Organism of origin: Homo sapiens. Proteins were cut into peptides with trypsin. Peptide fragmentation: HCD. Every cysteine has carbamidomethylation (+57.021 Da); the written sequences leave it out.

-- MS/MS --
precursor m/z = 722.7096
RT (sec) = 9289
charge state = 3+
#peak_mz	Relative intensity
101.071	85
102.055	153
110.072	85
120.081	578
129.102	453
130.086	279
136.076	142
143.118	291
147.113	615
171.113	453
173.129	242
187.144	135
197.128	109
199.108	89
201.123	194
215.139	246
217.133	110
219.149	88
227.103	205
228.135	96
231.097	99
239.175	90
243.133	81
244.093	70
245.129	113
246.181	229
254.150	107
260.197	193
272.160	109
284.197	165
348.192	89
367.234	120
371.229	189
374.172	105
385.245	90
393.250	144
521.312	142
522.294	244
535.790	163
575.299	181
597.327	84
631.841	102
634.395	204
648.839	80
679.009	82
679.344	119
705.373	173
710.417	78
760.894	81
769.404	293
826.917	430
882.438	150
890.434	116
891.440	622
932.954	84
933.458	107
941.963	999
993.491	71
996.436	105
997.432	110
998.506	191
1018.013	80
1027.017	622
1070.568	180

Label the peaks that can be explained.
y1+ +K (147.113), y2+ +V (246.181), y3+ +F (393.250), y3++ (197.128), y4+ +E (522.294), y9+ (993.491), y10++ +R (575.299), y11++ +I (631.841), y12++ +F (705.373), y13++ +Q (769.404), y14++ +D (826.917), y15++ +E (891.440), y16++ +T (941.963), y17++ +L (998.506), y18++ +G (1027.017), b2+ +LG (171.113), b3+ +L (284.197), b4+ +T (385.245), y1-H2O+ (129.102), y1-NH3+ (130.086), y13-NH3++ (760.894), y15-H2O++ (882.438), y16-H2O++ (932.954), y16-NH3++ (933.458), y18-H2O++ (1018.013), b4-H2O+ (367.234), a2+ (143.118), int(LT-CO) (187.144), int(TP) (199.108), int(LT) (215.139), int(TE) (231.097), int(DQ) (244.093), int(GLT-H2O) (254.150), int(GLT) (272.160), imm. Q (101.071), imm. E (102.055), imm. F (120.081)

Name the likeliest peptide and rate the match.
LGLTEDQFIRTPTGDEFVK
Confidence: very strong
Lower-ranked matches: none